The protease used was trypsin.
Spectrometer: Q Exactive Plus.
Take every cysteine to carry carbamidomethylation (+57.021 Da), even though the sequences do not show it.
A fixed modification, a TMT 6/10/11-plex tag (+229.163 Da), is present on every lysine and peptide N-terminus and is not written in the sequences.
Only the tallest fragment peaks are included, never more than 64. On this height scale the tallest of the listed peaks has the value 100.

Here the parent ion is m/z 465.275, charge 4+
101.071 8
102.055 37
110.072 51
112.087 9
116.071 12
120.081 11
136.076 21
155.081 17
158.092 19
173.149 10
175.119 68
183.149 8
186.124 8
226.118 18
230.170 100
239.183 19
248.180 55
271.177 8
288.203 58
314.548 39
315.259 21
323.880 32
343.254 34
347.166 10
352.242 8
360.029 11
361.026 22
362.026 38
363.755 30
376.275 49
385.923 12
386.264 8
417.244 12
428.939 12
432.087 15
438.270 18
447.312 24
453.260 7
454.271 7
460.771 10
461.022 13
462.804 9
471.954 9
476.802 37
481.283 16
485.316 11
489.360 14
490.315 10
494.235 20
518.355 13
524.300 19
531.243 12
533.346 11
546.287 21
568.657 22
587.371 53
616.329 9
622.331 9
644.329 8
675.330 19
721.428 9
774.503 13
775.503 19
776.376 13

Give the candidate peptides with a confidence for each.
RKPELTEEELR
Confidence: 99%
Also possible: none close

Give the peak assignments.
| m/z | ion |
|---|---|
| 175.119 | y1 |
| 288.203 | y2 |
| 417.244 | y3 |
| 546.287 | y4 |
| 675.330 | y5 |
| 776.376 | y6 |
| 485.316 | b4^2 |
| 323.880 | b4^3 |
| 438.270 | b7^3 |
| 721.428 | b8^2 |
| 481.283 | b8^3 |
| 524.300 | b9^3 |
| 158.092 | y1-17 |
| 271.177 | y2-17 |
| 363.755 | b2-17^2 |
| 476.802 | b4-17^2 |
| 533.346 | b5-17^2 |
| 460.771 | precursor-18^4 |
| 461.022 | precursor-17^4 |
| 102.055 | Imm-E |
| 112.087 | Imm-R-17 |
| 230.170 | whole tag |